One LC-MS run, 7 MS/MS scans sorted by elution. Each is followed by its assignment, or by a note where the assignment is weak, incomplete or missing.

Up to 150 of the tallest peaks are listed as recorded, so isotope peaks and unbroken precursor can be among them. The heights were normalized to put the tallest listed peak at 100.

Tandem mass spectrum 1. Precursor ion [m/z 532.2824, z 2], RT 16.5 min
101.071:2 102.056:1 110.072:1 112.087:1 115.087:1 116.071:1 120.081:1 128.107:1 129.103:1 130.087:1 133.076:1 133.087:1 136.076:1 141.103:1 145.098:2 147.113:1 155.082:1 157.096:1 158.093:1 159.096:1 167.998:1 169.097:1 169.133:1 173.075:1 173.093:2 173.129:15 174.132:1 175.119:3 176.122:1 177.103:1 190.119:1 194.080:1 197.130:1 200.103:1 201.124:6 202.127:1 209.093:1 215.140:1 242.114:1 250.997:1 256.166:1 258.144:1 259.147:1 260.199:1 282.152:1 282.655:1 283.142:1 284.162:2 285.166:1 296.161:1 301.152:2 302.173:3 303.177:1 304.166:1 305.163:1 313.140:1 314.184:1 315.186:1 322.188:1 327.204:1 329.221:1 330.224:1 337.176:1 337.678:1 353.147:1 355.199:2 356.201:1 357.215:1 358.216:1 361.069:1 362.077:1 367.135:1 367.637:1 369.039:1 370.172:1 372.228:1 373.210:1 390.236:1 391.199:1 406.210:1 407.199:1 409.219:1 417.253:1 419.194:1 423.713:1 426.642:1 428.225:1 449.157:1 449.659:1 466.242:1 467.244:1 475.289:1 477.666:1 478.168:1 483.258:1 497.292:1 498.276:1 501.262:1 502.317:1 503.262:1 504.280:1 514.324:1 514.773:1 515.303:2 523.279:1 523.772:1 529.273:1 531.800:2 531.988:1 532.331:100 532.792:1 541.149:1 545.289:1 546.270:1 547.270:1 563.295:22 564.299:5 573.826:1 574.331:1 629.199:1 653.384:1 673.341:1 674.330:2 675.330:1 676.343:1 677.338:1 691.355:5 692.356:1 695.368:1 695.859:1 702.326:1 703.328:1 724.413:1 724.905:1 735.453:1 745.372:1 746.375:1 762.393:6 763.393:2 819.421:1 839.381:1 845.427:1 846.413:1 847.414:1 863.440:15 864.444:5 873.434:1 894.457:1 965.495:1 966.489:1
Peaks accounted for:
101.071 imm(Q)
112.087 imm(R-NH3)
120.081 imm(F)
145.098 TA-CO internal
155.082 PG internal
158.093 y1-NH3
159.096 y1-NH3 iso1
173.093 TA internal
173.129 a2
174.132 a2 iso1
175.119 y1
176.122 y1 iso1
197.130 IT-H2O internal
200.103 AQ internal
201.124 b2
202.127 b2 iso1
215.140 IT internal
242.114 PGS internal
282.152 y5++
282.655 y5++ iso1
283.142 QPG internal
284.162 b3-H2O
285.166 b3-H2O iso1
301.152 TAQ internal
302.173 b3
303.177 b3 iso1
305.163 y2-NH3
322.188 y2
337.176 y6-H2O++
337.678 y6-H2O++ iso1
355.199 b4-H2O
356.201 b4-H2O iso1
370.172 QPGS internal
373.210 b4
409.219 y3
423.713 y8-NH3++
466.242 y4
467.244 y4 iso1
483.258 b5-H2O
523.279 parent-H2O++
523.772 parent-NH3++
545.289 y5-H2O
546.270 y5-NH3
547.270 y5-NH3 iso1
563.295 y5
564.299 y5 iso1
673.341 y6-H2O
674.330 y6-NH3
675.330 y6-NH3 iso1
691.355 y6
692.356 y6 iso1
745.372 y7-NH3
746.375 y7-NH3 iso1
762.393 y7
763.393 y7 iso1
845.427 y8-H2O
846.413 y8-NH3
847.414 y8-NH3 iso1
863.440 y8
864.444 y8 iso1
Peptide call: SITAQPGSFR
ID confidence: confident

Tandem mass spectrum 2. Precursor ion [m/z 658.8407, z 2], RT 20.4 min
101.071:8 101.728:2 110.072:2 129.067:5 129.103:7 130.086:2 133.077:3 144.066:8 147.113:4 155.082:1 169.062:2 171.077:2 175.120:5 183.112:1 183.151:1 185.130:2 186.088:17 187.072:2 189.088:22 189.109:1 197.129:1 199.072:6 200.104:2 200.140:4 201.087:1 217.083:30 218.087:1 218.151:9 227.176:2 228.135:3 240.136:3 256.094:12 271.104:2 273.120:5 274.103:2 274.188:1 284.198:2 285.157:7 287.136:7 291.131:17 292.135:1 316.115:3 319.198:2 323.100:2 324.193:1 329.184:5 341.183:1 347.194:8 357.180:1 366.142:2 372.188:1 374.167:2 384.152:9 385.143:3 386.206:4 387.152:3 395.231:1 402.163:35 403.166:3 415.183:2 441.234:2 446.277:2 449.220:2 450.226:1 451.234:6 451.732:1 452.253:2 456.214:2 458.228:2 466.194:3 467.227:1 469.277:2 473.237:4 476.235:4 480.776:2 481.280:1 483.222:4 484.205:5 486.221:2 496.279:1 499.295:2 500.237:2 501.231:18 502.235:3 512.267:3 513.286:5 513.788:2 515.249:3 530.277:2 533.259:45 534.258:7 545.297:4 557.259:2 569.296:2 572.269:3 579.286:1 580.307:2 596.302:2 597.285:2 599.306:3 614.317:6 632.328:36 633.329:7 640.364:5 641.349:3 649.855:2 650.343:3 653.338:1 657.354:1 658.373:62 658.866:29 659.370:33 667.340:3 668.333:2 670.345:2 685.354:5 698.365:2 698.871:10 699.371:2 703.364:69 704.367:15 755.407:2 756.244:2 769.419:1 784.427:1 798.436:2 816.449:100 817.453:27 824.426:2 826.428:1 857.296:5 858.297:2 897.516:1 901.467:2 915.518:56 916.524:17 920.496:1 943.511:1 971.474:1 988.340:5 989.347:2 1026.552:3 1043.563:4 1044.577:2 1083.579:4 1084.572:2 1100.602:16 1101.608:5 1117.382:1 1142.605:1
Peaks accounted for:
101.071 imm(Q)
129.103 y1-H2O
130.086 y1-NH3
147.113 y1
169.062 GE-H2O internal
185.130 LA internal
186.088 GQ internal
187.072 GE internal
189.088 a2
199.072 b2-H2O
200.140 y2-H2O
201.087 EA internal
217.083 b2
218.087 b2 iso1
218.151 y2
228.135 QV internal
256.094 b3-H2O
274.103 b3
284.198 VLA internal
285.157 GQV internal
287.136 TGQ internal
316.115 GEE internal
329.184 y3-H2O
347.194 y3
357.180 AVGE internal
374.167 a4
384.152 b4-H2O
386.206 TGQV internal
387.152 GEEA internal
402.163 b4
403.166 b4 iso1
415.183 VGEE internal
458.228 y4-H2O
473.237 a5
476.235 y4
483.222 b5-H2O
484.205 b5-NH3
501.231 b5
502.235 b5 iso1
513.286 y10-H2O++
513.788 y10-H2O++ iso1
515.249 y5-H2O
533.259 y5
534.258 y5 iso1
596.302 b6-H2O
597.285 b6-NH3
614.317 b6
632.328 y6
633.329 y6 iso1
667.340 b7-H2O
668.333 b7-NH3
685.354 b7
703.364 y7
704.367 y7 iso1
784.427 b8
798.436 y8-H2O
816.449 y8
817.453 y8 iso1
915.518 y9
916.524 y9 iso1
1026.552 y10-NH3
1083.579 y11-NH3
1100.602 y11
1101.608 y11 iso1
Peptide call: DTGQVLAVGEEAK
ID confidence: confident

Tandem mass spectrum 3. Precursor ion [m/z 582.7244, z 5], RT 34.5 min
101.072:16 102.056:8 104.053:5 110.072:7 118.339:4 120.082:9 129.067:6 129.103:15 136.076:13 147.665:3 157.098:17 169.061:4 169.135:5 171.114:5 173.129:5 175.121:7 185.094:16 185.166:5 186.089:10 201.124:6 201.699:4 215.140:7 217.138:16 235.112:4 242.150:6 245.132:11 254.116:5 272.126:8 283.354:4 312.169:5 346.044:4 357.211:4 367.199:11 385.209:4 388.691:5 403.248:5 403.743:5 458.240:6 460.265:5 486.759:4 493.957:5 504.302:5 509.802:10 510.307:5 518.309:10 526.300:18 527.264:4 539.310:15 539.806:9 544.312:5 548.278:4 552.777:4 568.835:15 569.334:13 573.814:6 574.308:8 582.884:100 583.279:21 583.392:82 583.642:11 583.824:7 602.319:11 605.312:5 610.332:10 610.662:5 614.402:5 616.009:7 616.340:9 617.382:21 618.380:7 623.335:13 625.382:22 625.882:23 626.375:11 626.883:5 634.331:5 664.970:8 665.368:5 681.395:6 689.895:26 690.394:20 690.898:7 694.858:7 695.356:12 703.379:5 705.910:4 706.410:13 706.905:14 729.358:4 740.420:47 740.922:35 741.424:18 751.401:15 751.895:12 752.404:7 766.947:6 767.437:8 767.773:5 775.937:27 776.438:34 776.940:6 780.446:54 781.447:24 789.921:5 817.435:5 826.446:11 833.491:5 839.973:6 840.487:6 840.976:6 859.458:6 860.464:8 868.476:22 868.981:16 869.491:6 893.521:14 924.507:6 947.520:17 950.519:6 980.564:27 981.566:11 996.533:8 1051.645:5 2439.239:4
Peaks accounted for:
101.072 imm(Q)
102.056 imm(E)
104.053 imm(M)
110.072 imm(H)
175.121 y1
217.138 a2
245.132 b2
312.169 b5++
460.265 y11+++
493.957 y12+++
504.302 y8++
568.835 y9++
569.334 y9++ iso1
605.312 b5-H2O
616.340 b12++
623.335 b5
625.382 y10++
625.882 y10++ iso1
681.395 y11-NH3++
689.895 y11++
690.394 y11++ iso1
690.898 y11++ iso2
740.420 y12++
740.922 y12++ iso1
741.424 y12++ iso2
766.947 y13-H2O++
767.437 y13-NH3++
775.937 y13++
776.438 y13++ iso1
776.940 y13++ iso2
839.973 y14++
859.458 y15-H2O++
868.476 y15++
868.981 y15++ iso1
869.491 y15++ iso2
947.520 b9
Peptide call: IMLHQPLGGVQGQATEIEIHAREILR
ID confidence: probable

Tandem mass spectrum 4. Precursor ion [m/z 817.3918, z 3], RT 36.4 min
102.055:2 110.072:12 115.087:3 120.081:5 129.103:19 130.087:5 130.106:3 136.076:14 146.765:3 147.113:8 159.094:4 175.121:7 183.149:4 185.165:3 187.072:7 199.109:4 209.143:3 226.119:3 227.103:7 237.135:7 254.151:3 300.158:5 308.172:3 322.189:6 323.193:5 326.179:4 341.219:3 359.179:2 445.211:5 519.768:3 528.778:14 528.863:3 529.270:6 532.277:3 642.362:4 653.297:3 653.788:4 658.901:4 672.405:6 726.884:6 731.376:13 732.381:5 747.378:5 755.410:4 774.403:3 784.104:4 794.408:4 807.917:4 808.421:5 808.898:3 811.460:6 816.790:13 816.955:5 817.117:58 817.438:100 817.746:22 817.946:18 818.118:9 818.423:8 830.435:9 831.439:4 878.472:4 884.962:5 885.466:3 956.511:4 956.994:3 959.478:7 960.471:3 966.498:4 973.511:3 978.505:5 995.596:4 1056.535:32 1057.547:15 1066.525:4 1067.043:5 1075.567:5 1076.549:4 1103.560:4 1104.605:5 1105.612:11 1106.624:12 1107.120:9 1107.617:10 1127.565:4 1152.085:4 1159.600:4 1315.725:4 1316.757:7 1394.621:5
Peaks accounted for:
102.055 a1
110.072 imm(H)
120.081 imm(F)
136.076 imm(Y)
175.121 y1
187.072 b2
300.158 b3
445.211 b4-H2O
519.768 y9-H2O++
528.778 y9++
532.277 y4
653.297 b11-H2O++
653.788 b11-NH3++
731.376 y6
732.381 y6 iso1
830.435 y7
831.439 y7 iso1
959.478 y8
1056.535 y9
1057.547 y9 iso1
1127.565 y10
1394.621 b12
Peptide call: EGLYM(ox)IMHFNAAPEVAQELDR
ID confidence: possible
Other contenders: EGLYMIM(ox)HFNAAPEVAQELDR (possible)

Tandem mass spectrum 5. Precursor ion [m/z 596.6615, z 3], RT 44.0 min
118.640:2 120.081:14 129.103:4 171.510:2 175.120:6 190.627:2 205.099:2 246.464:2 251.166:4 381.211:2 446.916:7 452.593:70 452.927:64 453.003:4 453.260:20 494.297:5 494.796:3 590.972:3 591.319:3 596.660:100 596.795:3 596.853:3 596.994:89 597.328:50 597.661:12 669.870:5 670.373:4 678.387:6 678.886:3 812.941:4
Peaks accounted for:
120.081 imm(F)
175.120 y1
205.099 b2
251.166 y4++
381.211 y6++
494.297 y8++
494.796 y8++ iso1
596.660 parent+++
596.994 parent+++ iso1
597.328 parent+++ iso2
597.661 parent+++ iso3
669.870 y11-NH3++
670.373 y11-NH3++ iso1
678.387 y11++
678.886 y11++ iso1
Peptide call: FGLDPRDILMELGRR
ID confidence: probable

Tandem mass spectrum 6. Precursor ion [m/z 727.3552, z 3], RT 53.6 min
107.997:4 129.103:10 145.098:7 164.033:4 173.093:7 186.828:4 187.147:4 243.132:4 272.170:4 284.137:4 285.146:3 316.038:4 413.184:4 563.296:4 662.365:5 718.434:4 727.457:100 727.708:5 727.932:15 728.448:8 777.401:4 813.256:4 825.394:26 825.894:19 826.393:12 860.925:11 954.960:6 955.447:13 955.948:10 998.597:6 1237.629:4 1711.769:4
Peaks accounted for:
129.103 y1-H2O
145.098 a2
173.093 b2
413.184 PWE internal
563.296 y4
662.365 y5
825.394 y13++
825.894 y13++ iso1
826.393 y13++ iso2
860.925 y14++
954.960 y16++
1237.629 y10
Peptide call: ATVGMAPWEAMEMLVERMK
ID confidence: probable

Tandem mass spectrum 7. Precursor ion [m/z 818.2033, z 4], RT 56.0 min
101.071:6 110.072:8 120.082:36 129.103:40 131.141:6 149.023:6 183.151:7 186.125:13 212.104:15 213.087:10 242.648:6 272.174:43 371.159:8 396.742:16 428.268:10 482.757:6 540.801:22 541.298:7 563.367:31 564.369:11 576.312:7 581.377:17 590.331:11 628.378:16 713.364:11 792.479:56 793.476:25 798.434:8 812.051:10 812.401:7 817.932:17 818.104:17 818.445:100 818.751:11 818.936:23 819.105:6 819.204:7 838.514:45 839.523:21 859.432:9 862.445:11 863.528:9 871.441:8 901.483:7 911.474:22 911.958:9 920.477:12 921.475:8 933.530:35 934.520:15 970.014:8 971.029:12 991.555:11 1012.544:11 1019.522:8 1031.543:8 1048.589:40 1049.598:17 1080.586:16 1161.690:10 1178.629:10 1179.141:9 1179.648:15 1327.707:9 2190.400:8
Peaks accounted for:
101.071 imm(Q)
120.082 imm(F)
186.125 y3++
212.104 PN internal
272.174 y2
371.159 PGSE internal
396.742 y7++
540.801 b10++
541.298 b10++ iso1
563.367 b5
564.369 b5 iso1
581.377 y5
590.331 b11++
713.364 b13++
792.479 y7
793.476 y7 iso1
863.528 y8
911.474 b17-H2O++
911.958 b17-NH3++
920.477 b17++
933.530 b9
970.014 b18++
991.555 y9
1019.522 b19++
1031.543 y10-NH3
1048.589 y10
1049.598 y10 iso1
1080.586 b10
1161.690 y11
1179.648 b11
Peptide call: RPVPIPGSEFVMDVDTVVVAIGQAPNPLVPR
ID confidence: confident

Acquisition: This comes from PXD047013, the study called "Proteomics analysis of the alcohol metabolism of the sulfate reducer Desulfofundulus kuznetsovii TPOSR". Biological source: Desulfofundulus sp. TPOSR. Enzyme: trypsin. The spectra come from Orbitrap Exploris 480, and fragmentation was by HCD.